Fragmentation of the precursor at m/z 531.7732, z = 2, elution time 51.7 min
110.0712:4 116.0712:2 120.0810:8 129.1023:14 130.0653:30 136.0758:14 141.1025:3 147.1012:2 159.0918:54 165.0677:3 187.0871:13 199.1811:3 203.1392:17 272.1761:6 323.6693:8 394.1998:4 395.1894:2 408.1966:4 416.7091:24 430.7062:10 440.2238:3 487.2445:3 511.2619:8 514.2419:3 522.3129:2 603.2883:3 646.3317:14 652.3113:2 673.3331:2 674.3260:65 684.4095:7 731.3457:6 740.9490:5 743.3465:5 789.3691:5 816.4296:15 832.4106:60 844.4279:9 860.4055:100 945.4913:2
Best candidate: APRDAYWIA
Confidence: 0.98
Elemental formula: C50H71N13O13
Monoisotopic mass: 1061.5294 Da
Intensity explained: 66%
Bonds covered: 5 of 8
Order not fixed by the main ion series: A1-D4
Matched peaks:
110.0712 4 unknown
116.0712 2 unknown
120.0810 8 unknown
129.1023 14 unknown
130.0653 30 unknown
136.0758 14 imm Y
141.1025 3 a2
147.1012 2 unknown
159.0918 54 imm W
165.0677 3 unknown
187.0871 13 unknown
199.1811 3 unknown
203.1392 17 y2
272.1761 6 unknown
323.6693 8 unknown
394.1998 4 unknown
395.1894 2 unknown
408.1966 4 unknown
416.7091 24 unknown
430.7062 10 b7++
440.2238 3 b4
487.2445 3 b8++
511.2619 8 b5
514.2419 3 unknown
522.3129 2 unknown
603.2883 3 internal PRDAY
646.3317 14 a6
652.3113 2 unknown
673.3331 2 unknown
674.3260 65 b6
684.4095 7 unknown
731.3457 6 unknown
740.9490 5 unknown
743.3465 5 unknown
789.3691 5 internal PRDAYW
816.4296 15 unknown
832.4106 60 a7
844.4279 9 unknown
860.4055 100 b7
945.4913 2 unknown

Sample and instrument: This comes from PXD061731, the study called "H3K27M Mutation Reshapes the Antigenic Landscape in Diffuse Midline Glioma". Species: Homo sapiens. Conditions of this sample: strain: BT245; material: cells; genotype: H3K27M knockout (mutant H3F3A allele disrupted); health: diffuse midline glioma, H3K27-altered; treatment: untreated; medium: tumour stem medium; extract: HLA class I immunoprecipitation (W6/32). Protease treatment was omitted before the peptides were measured. The peptide ions were fragmented by HCD; the mass spectrometer was Orbitrap Exploris 480.